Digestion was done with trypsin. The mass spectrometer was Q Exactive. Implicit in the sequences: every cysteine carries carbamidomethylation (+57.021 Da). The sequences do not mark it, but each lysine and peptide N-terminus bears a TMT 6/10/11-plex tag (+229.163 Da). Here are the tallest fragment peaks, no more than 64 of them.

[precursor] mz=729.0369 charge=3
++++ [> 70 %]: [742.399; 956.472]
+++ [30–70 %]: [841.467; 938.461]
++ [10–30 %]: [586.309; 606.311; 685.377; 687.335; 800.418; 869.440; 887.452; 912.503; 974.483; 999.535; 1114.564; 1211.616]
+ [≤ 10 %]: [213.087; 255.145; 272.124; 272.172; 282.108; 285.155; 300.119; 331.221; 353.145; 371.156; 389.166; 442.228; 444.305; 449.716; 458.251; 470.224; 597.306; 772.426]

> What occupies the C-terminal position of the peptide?
Arginine (R).

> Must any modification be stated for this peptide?
Yes, the peptide bears phosphorylation on Y3.

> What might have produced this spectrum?
TIY(ph)LSSPDSAVGVQWPR
Assignment confidence: 0.99
Could also be: none in contention

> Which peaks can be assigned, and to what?
mz,ion
742.40,y6+
956.47,b6-H2O+
841.47,y7+
974.48,b6+
999.54,y9+
800.42,b4+
869.44,b5-H2O+
1211.62,y11+
912.50,y8+
687.34,b3+
685.38,y5+
586.31,y4+
1114.56,y10+
606.31,y11++
887.45,b5+
458.25,y3+
282.11,internal-SPD-H2O
300.12,internal-SPD
272.17,y2+
213.09,internal-PD
772.43,a4+
371.16,internal-PDSA
597.31,y11-H2O++
444.31,b2+
470.22,internal-PDSAV
331.22,b1+
255.15,y2-NH3+
285.16,internal-GVQ
272.12,internal-SSP